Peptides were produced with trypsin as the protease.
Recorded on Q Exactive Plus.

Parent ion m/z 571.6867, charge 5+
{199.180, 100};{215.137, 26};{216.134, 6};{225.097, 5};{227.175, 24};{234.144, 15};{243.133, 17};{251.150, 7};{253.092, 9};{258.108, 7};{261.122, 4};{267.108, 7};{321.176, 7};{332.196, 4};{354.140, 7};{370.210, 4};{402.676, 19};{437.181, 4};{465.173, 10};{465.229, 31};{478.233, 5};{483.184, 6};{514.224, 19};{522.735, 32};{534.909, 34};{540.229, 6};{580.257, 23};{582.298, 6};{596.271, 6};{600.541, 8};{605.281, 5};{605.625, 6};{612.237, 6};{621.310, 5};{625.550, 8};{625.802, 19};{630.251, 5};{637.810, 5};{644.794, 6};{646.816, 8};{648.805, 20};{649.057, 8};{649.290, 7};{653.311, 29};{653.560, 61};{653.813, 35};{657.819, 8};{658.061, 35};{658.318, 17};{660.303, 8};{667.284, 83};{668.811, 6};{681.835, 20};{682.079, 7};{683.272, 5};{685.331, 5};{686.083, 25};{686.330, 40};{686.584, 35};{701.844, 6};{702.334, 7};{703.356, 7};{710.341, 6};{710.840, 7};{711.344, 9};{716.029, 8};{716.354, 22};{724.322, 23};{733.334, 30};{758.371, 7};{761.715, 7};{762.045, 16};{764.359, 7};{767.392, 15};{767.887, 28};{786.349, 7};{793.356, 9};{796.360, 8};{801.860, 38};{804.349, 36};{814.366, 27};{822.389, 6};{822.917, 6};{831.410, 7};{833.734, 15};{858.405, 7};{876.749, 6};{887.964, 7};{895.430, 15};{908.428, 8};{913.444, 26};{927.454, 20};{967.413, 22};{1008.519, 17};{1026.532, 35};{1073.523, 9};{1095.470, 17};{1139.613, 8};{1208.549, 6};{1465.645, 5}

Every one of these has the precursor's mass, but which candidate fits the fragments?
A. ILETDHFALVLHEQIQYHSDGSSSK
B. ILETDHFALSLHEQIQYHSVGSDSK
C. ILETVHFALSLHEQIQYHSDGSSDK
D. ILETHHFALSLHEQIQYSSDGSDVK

A
Matched ions (b and y): 25 for A, 9 for B, 3 for C and 3 for D.

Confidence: confident
Interpreted peaks:
234.144 y2
321.176 y3
465.229 y5
580.257 y6
667.284 y7
804.349 y8
402.676 y8^2
967.413 y9
1095.470 y10
1208.549 y11
668.811 y12^2
1465.645 y13
733.334 y13^2
801.860 y14^2
534.909 y14^3
858.405 y15^2
605.625 y16^3
1073.523 y19^2
716.029 y19^3
761.715 y20^3
833.734 y22^3
876.749 y23^3
227.175 b2
927.454 b8
1139.613 b10
216.134 y2-18
649.290 y7-18
786.349 y8-18
596.271 y11-17^2
660.303 y12-17^2
724.322 y13-18^2
793.356 y14-17^2
199.180 a2
215.137 internal LE-28
225.097 internal HS
243.133 internal LE
251.150 internal LH
253.092 internal DH
258.108 internal EQ
267.108 internal HE
332.196 internal FAL
354.140 internal TDH
370.210 internal QIQ
483.184 internal ETDH
762.045 y20^3 iso1